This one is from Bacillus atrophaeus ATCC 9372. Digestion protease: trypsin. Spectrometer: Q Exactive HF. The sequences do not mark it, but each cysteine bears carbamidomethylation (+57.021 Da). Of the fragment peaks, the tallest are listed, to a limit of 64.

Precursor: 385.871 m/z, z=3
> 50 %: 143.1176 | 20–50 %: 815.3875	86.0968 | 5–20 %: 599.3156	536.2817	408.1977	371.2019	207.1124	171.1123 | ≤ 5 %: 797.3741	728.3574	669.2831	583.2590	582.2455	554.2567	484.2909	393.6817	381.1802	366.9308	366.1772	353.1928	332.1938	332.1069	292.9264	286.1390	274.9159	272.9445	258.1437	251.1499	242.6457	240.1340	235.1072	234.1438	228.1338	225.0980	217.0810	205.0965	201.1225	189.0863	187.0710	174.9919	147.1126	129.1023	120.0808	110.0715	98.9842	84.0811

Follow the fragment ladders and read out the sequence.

A neutral mass of 1154.591 Da follows from the precursor at m/z 385.871 with charge 3+.

From a start of water plus a proton (19.018), the y ions read from the C-terminal end:
y1 147.1126: +128.0948 = K
y2 234.1438: +87.0312 = S
y3 371.2019: +137.0581 = H
y4 484.2909: +113.0890 = L/I
y5 599.3156: +115.0247 = D
y6 728.3574: +129.0418 = E
y7 815.3875: +87.0301 = S
Remaining mass between the last y ion and MH+: 340.21 = an unread stretch

Stepping through the b ions from the N-terminus, beginning from a proton (1.007):
b2 171.1123: +170.1050 = a gap (could be A + V, or G + L/I, in either order)
b3 228.1338: +57.0215 = G

b 228.1338 plus y 815.3875 differs from the neutral mass plus two protons by 113.08 = L/I

So far the sequence reads [170.1050 Da]GLSEDLHSK, with masses in place of the unread parts. Mass does not tell L from I, so L stands for either.

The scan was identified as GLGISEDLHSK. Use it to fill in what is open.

- GL: calculated 170.106, observed 170.1050
Total: 1154.593 Da calculated, 1154.591 Da from the precursor.

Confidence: very high
Assignments:
- imm(K-NH3), 84.08
- imm(L/I), 86.10
- imm(H), 110.07
- y1-H2O, 129.10
- a2, 143.12
- y1, 147.11
- b2, 171.11
- internal-SE-CO, 189.09
- internal-IS, 201.12
- internal-SE, 217.08
- internal-HS, 225.10
- b3, 228.13
- y2, 234.14
- internal-GIS-H2O, 240.13
- y4++, 242.65
- internal-LH, 251.15
- internal-GIS, 258.14
- internal-SED, 332.11
- y3-H2O, 353.19
- internal-DLH, 366.18
- y3, 371.20
- y7++, 408.20
- y4, 484.29
- y5, 599.32
- y6, 728.36
- y7-H2O, 797.37
- y7, 815.39